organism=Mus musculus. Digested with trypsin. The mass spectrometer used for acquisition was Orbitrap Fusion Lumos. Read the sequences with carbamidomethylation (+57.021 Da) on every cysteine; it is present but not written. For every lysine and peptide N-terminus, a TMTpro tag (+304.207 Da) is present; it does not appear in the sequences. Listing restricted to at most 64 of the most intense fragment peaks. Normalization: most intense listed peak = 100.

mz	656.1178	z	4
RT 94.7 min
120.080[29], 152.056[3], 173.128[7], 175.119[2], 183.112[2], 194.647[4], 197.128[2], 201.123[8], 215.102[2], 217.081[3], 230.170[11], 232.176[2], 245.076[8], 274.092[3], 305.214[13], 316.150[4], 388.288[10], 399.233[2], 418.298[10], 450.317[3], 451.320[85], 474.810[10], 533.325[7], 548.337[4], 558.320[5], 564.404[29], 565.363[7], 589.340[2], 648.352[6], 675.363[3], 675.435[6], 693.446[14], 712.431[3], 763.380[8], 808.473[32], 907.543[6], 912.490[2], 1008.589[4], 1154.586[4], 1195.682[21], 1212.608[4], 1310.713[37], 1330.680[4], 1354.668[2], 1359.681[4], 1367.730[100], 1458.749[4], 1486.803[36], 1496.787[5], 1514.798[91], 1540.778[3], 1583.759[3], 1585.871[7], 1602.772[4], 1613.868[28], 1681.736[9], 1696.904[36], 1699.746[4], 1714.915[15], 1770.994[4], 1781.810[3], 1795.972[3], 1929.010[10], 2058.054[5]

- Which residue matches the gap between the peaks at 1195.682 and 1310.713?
  Observed difference: 115.031. Matching residue: aspartate (D). Residue mass: 115.027.

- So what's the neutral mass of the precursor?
  Evaluating 4 × (m/z − 1.00728) gives 2620.442 Da.

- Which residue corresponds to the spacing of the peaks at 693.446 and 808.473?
  Between the peaks lies a gap of 115.027, matching aspartate (D), for which the residue mass is 115.027.

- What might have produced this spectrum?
  IDDDKDGFVTVDELK
Match confidence: firm

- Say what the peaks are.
  imm. F 120.080
internal-VT-CO 173.128
internal-VT-H2O 183.112
internal-VT 201.123
internal-VD 215.102
internal-DE-CO 217.081
internal-DE 245.076
cleaved tag 305.214
internal-TVD 316.150
b1 418.298
y1 451.320
b2 533.325
internal-DK 548.337
y2 564.404
b5-H2O++ 589.340
b3 648.352
b7-H2O++ 675.363
y3-H2O 675.435
y3 693.446
b4 763.380
y4 808.473
y5 907.543
y6 1008.589
b5 1195.682
b6 1310.713
b7 1367.730
a8 1486.803
b8-H2O 1496.787
b8 1514.798
a9 1585.871
b9 1613.868
b10-H2O 1696.904
b10 1714.915
b11-H2O 1795.972
b12 1929.010
b13 2058.054

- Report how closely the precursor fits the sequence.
  The calculated m/z comes out at 656.1177, for an error of +0.1 ppm.

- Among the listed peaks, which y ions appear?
  y1, y2, y3, y4, y5 and y6.